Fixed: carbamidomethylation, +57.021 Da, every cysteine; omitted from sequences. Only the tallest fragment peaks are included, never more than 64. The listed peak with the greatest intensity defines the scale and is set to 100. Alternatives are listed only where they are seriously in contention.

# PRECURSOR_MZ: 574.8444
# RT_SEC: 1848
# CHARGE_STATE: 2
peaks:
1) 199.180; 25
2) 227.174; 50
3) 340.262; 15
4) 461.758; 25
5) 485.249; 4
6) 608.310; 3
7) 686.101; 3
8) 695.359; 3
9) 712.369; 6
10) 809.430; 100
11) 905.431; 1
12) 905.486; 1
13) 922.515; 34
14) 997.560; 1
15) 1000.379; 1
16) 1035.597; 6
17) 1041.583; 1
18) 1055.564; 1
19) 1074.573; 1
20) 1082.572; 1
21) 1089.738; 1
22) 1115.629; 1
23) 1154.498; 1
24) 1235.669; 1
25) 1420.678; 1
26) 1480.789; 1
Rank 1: IILPNIYFR (0.99)
Modified residues: none; Chemical formula: C57H89N13O12; Precursor error: -1.0 ppm; Explained intensity: 92%; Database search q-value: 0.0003; Measured neutral mass: 1147.674 Da; Residues whose order the peaks leave open: N5-I6, Y7-R9
Fragment matches: 485.249 = y3 +YFR, 712.369 = y5 +NI, 809.430 = y6 +P, 922.515 = y7 +L, 461.758 = y7^2+, 1035.597 = y8 +I, 227.174 = b2 +II, 340.262 = b3 +L, 695.359 = y5-17, 905.486 = y7-17, 199.180 = a2

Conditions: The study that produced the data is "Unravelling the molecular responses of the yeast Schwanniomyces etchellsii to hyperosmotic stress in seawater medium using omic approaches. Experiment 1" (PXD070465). Sample details: organism: Schwanniomyces etchellsii; strain: CECT 11406; material: yeast cells. Protease for the digest: trypsin. Spectra were acquired on TripleTOF 6600+.